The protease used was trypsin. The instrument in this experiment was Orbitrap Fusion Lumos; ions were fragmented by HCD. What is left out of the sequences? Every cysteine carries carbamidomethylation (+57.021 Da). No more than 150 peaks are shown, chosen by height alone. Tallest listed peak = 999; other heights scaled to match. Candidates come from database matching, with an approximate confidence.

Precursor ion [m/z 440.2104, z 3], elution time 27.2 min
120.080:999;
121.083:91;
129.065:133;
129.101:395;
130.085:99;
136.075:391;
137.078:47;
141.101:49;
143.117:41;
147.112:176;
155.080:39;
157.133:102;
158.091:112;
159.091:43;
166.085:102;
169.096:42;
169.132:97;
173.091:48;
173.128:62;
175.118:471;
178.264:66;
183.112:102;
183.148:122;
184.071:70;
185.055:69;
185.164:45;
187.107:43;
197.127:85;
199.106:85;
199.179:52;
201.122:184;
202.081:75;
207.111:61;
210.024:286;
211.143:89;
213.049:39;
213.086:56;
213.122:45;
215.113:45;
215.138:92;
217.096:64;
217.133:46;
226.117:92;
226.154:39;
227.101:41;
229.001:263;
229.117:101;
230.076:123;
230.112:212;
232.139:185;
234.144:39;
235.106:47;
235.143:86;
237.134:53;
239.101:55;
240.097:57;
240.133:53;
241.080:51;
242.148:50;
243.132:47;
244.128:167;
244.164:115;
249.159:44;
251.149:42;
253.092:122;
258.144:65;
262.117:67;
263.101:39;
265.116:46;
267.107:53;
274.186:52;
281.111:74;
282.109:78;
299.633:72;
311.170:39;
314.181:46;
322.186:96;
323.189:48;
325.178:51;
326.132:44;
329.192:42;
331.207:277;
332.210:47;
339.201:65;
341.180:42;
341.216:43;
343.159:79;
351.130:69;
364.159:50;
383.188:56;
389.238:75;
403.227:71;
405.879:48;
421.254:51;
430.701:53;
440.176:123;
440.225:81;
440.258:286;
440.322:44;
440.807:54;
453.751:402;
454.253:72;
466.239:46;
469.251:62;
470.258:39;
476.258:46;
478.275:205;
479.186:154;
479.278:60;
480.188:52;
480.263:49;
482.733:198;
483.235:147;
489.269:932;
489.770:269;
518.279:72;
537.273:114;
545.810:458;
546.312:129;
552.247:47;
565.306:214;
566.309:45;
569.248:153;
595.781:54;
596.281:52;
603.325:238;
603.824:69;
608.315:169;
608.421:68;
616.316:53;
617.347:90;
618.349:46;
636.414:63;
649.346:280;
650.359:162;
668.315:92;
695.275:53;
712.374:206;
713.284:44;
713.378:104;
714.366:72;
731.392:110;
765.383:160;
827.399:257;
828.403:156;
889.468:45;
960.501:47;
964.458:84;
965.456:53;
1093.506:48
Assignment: GAPEHDFSFVGR, probability 99%
Elemental formula: C59H83N17O18; Calculated mass: 1317.6102 Da; Residues the ladder does not order: G1-A2
Matched peaks:
175.118 → y1+
232.139 → y2+
331.207 → y3+
478.275 → y4+
565.306 → y5+
712.374 → y6+
827.399 → y7+
964.458 → y8+
482.733 → y8++
1093.506 → y9+
595.781 → y10++
129.065 → b2+
226.117 → b3+
158.091 → y1-NH3+
215.113 → y2-NH3+
314.181 → y3-NH3+
364.159 → int. PEH
479.186 → int. PEHD
713.284 → int. PEHDFS
120.080 → F immonium
121.083 → F immonium isotope
332.210 → y3+ isotope
479.278 → y4+ isotope
480.188 → int. PEHD isotope
483.235 → y8++ isotope
566.309 → y5+ isotope
596.281 → y10++ isotope
713.378 → y6+ isotope
828.403 → y7+ isotope
965.456 → y8+ isotope